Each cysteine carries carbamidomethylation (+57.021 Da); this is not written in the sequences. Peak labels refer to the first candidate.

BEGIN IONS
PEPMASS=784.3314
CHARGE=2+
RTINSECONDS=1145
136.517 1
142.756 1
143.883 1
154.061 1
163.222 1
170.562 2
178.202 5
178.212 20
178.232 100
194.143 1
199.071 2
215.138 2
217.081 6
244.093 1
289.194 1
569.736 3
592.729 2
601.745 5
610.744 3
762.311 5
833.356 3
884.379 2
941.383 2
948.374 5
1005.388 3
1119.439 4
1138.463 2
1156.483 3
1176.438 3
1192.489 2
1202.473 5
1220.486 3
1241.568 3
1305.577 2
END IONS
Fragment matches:
y2-H2O: 217.081
int(ADG): 244.093
b11-H2O^2: 601.745
b11^2: 610.744
b6: 762.311
b8-CH4SO: 884.379
b8: 948.374
b9: 1005.388
b10: 1119.439
b11-CH4SO: 1156.483
a11: 1192.489
b11-H2O: 1202.473
b11: 1220.486
What it could be:
* EREM(+15.99)AEADGNTIES (confidence 90%)
Modified residues: oxidation on M4 | Calculated monoisotopic mass: 1566.6468 Da | Precursor mass error: +0.9 ppm | Backbone bonds with an ion: 5 of 13 | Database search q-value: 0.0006 | Measured neutral mass: 1566.648 Da

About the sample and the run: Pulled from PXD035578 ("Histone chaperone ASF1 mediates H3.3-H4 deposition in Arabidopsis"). The sample was sourced from Arabidopsis thaliana. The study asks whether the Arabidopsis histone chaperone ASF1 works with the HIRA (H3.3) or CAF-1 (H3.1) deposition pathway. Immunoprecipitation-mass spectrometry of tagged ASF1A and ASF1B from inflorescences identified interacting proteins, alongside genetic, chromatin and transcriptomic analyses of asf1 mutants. Conditions of this sample: strain: Col-0; method: IP-MS, 140 min gradient, Orbitrap. Digestion protease: trypsin. Fragmentation method: HCD.